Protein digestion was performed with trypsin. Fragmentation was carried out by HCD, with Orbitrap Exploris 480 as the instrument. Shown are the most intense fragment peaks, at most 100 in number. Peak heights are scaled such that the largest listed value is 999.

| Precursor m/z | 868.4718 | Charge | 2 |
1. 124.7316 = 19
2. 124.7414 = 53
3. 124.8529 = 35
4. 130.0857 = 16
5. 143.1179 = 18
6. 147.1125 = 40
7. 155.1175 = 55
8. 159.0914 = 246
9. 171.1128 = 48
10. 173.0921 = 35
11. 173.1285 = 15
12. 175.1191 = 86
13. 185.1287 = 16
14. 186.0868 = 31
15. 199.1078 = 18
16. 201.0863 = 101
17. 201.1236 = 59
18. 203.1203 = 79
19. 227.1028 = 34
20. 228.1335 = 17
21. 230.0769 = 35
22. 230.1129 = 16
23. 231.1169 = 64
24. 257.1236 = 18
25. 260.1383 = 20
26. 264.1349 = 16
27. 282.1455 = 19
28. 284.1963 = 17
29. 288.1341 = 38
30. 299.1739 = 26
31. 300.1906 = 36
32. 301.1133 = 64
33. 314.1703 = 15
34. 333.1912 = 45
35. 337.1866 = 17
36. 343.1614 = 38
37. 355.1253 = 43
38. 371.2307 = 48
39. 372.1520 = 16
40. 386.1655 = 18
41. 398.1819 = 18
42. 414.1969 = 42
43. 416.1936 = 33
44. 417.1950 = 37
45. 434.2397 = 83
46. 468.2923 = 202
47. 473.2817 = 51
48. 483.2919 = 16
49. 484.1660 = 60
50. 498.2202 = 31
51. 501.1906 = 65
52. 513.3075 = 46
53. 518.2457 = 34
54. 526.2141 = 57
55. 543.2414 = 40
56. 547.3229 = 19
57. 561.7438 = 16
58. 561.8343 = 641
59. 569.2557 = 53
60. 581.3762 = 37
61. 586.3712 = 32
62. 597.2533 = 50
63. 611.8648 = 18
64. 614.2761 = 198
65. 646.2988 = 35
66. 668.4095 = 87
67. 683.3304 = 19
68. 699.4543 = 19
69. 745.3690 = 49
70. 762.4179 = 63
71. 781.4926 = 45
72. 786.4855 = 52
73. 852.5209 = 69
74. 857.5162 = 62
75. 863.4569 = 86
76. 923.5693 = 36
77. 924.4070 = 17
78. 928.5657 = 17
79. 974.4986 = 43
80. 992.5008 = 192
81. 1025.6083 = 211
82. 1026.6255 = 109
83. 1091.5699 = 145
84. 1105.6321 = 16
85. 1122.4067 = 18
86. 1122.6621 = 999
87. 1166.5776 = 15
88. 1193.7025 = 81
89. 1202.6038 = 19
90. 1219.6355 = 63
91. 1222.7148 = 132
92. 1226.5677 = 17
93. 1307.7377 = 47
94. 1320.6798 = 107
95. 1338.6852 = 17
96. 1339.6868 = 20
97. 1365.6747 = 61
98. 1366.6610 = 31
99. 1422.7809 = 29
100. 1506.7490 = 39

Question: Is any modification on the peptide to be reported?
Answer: No, none to report.

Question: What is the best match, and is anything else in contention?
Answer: {"AEIDNAPPAASLLGAAVR": 0.99}

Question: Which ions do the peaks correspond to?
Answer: 143.1179 (internal LG-CO); 171.1128 (internal LG); 173.0921 (a2); 173.1285 (internal SL-CO); 175.1191 (y1); 186.0868 (internal NA); 201.0863 (b2); 201.1236 (internal SL); 230.0769 (internal DN); 230.1129 (internal AAS); 284.1963 (internal LLG); 299.1739 (internal GAAV); 301.1133 (internal DNA); 314.1703 (b3); 337.1866 (internal APPA); 343.1614 (internal IDN); 371.2307 (internal SLLG); 414.1969 (internal IDNA); 473.2817 (y5); 513.3075 (y11++); 526.2141 (b5-NH3); 543.2414 (b5); 561.8343 (y12++); 586.3712 (y6); 597.2533 (b6-NH3); 614.2761 (b6); 699.4543 (y7); 786.4855 (y8); 857.5162 (y9); 928.5657 (y10); 1025.6083 (y11); 1105.6321 (y12-NH3); 1122.6621 (y12); 1193.7025 (y13); 1307.7377 (y14); 1320.6798 (b14); 1422.7809 (y15)
Another precursor seems to contribute: VMWTQVETGSAITWK/2 at m/z 868.94, with 147.1125 (y1); 231.1169 (b2); 333.1912 (y2); 417.1950 (b3); 434.2397 (y3); 518.2457 (b4); 547.3229 (y4); 646.2988 (b5); 745.3690 (b6); 762.4179 (y7); 863.4569 (y8); 992.5008 (y9); 1091.5699 (y10); 1219.6355 (y11); 1506.7490 (y13)